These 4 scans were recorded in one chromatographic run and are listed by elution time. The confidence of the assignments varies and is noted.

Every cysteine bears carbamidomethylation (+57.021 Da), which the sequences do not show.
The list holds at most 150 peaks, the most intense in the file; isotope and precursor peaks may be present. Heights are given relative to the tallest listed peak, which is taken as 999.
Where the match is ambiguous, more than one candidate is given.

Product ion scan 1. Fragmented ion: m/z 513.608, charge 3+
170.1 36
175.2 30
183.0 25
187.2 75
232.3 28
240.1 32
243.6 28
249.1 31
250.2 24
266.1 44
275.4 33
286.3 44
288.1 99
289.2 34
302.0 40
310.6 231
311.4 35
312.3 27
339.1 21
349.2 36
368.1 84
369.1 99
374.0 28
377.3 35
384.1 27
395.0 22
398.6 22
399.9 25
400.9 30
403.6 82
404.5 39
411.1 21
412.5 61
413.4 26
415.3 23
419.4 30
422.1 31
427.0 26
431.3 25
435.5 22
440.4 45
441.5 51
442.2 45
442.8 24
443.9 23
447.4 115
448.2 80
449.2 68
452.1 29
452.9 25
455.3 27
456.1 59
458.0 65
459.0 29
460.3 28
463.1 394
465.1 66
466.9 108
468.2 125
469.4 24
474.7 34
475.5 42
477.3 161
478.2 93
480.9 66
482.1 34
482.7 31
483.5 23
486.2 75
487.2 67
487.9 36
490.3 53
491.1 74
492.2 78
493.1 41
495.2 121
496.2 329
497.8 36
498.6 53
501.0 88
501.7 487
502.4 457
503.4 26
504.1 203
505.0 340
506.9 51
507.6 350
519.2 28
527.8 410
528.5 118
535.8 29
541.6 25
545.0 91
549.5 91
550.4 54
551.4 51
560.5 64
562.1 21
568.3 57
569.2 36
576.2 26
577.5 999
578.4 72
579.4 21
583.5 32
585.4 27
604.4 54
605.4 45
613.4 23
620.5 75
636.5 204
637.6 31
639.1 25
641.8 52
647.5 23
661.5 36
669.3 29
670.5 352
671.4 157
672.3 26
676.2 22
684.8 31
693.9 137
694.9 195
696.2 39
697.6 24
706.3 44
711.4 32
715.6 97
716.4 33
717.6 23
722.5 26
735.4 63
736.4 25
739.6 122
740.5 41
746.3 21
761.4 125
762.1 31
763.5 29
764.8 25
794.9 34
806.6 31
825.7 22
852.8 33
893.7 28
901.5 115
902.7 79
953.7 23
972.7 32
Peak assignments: y4+ 549.5 | y5+ 620.5 | y5++ 310.6 | y6+ 735.4 | y7++ 403.6 | y8++ 477.3 | y9++ 527.8 | y10++ 577.5 | y12++ 670.5 | y12+++ 447.4 | b13++ 693.9 | b13+++ 463.1 | b4-NH3+ 369.1 | b9-H2O+ 901.5 | b12-H2O++ 636.5 | b4-H2O+ or y6++ 368.1 | b5-NH3+ or y8-H2O++ 468.2 | p-H2O+++ 507.6 | y6+ M+1 736.4 | b9-H2O+ M+1 902.7
Peptide call: QAGEVTFADAHR[+6.0201]PK[+6.0201] (confident, 99%)
Calculated monoisotopic mass: 1537.8040 Da
Share of listed intensity explained: 36%
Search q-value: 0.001
Order not fixed by the main ion series: Q1-A2, G3-E4, H11-P13

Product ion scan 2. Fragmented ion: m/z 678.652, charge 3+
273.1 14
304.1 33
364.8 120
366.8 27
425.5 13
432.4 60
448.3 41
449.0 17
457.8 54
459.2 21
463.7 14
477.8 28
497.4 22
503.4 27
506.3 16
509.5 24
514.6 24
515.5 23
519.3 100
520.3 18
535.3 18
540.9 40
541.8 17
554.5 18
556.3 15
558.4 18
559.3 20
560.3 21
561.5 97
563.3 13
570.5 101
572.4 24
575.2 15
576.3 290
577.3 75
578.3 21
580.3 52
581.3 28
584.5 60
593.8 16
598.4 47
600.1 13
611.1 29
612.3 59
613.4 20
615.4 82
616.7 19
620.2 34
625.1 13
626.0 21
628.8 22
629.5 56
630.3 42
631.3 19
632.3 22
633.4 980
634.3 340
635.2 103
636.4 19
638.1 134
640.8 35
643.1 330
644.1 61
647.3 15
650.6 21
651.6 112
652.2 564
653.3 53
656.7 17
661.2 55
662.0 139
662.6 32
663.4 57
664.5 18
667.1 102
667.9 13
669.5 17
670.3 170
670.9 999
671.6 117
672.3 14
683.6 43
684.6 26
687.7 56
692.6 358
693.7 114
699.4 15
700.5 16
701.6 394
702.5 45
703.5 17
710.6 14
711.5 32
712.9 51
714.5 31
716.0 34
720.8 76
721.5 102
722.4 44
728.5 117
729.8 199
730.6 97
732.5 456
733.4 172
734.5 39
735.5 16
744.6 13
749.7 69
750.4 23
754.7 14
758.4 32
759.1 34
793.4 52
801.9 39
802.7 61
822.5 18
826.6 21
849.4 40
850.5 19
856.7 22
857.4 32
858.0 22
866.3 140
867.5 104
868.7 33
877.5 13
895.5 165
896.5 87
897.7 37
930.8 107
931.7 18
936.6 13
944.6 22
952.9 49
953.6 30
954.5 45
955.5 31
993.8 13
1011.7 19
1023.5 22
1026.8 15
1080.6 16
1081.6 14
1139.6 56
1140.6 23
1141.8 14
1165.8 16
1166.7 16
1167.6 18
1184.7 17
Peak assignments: no ion series assigned
Peptide call: unknown

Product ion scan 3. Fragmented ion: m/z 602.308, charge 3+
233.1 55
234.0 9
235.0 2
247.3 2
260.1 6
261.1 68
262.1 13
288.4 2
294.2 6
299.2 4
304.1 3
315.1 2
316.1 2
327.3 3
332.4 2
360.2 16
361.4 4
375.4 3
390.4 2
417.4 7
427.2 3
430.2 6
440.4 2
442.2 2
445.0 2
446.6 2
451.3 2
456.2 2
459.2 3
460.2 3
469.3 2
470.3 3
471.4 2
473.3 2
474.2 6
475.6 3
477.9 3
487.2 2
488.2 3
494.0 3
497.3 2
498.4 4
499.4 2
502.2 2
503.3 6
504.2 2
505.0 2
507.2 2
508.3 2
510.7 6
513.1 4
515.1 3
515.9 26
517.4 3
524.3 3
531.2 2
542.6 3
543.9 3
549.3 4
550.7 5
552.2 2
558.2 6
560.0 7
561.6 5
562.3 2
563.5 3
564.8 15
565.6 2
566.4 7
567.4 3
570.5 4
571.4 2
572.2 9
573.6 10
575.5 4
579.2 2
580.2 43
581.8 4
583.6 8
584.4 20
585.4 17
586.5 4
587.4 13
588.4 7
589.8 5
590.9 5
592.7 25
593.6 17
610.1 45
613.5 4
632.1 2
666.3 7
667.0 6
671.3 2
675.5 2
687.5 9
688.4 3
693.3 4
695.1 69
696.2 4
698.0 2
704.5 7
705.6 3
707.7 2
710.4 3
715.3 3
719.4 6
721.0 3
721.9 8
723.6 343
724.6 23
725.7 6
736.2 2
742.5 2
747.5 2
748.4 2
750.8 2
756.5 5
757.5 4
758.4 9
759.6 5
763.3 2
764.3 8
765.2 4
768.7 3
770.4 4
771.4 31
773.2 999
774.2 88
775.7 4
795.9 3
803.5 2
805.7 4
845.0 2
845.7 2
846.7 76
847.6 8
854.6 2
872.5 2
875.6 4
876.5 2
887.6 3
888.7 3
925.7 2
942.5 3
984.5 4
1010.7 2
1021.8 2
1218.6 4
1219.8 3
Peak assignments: y10++ 610.1 | y12++ 695.1 | y13++ 723.6 | y14++ 773.2 | y14+++ 515.9 | y15++ 846.7 | b2+ 261.1 | a2+ 233.1
Peptide call: IFVGGIPHNCGETELR[+6.0201] (fairly confident, 90%)
Calculated monoisotopic mass: 1803.9033 Da
Share of listed intensity explained: 68%
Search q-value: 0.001
Order not fixed by the main ion series: G5-I6, P7-R16

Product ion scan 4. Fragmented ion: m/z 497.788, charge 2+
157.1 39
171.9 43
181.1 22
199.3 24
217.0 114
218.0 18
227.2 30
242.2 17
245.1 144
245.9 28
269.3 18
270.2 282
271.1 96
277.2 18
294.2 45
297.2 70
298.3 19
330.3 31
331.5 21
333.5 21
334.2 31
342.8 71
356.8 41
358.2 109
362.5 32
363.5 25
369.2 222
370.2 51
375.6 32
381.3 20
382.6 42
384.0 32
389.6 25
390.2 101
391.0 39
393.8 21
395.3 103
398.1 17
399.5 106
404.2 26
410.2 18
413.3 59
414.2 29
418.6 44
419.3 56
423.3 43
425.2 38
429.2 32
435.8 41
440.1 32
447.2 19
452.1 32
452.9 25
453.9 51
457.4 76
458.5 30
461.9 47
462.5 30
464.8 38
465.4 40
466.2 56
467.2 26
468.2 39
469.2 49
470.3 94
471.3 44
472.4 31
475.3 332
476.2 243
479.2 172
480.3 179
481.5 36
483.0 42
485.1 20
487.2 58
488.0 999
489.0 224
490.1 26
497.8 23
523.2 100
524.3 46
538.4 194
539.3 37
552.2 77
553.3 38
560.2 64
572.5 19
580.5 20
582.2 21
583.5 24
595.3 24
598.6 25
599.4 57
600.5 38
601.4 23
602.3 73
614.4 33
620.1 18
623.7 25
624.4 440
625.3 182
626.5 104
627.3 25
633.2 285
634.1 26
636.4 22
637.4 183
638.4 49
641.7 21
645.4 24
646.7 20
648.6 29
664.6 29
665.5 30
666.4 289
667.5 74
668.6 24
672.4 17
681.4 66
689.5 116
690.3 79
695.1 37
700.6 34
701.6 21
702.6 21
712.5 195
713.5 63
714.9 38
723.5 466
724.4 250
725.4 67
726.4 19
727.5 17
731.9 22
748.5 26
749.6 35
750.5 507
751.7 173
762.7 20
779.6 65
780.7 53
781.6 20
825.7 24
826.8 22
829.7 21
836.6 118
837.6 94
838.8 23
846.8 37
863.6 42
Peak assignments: y1+ 181.1 | y3+ 423.3 | y4+ 538.4 | y5+ 637.4 | y6+ 750.5 | y7+ 863.6 | b2+ 245.1 | b3+ 358.2 | b4+ 457.4 | b2-H2O+ 227.2 | a3+ 330.3 | b4+ M+1 458.5 | y4+ M+1 539.3 | y5+ M+1 638.4 | y6+ M+1 751.7
Peptide call: MLLVDELR[+6.0201] (fairly confident, 85%)
Calculated monoisotopic mass: 993.5624 Da
Share of listed intensity explained: 15%
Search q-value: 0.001
Order not fixed by the main ion series: E6-L7

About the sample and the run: Biological source: Homo sapiens. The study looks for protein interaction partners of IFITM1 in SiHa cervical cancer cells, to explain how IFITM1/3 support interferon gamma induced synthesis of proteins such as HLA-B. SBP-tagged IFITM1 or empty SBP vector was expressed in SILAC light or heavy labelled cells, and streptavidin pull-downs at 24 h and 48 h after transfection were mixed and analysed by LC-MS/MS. Sample conditions: strain: SiHa; material: cell lysate streptavidin pull-down eluate; time: 24 h after transfection; extract: streptavidin affinity purification; silac mix: SBP-IFITM1 pull-down vs SBP-empty vector pull-down. Enzyme: trypsin. MS instrument: LTQ Orbitrap Elite | fragmentation: CID. MS2 resolution: low (0.5 m/z tolerance).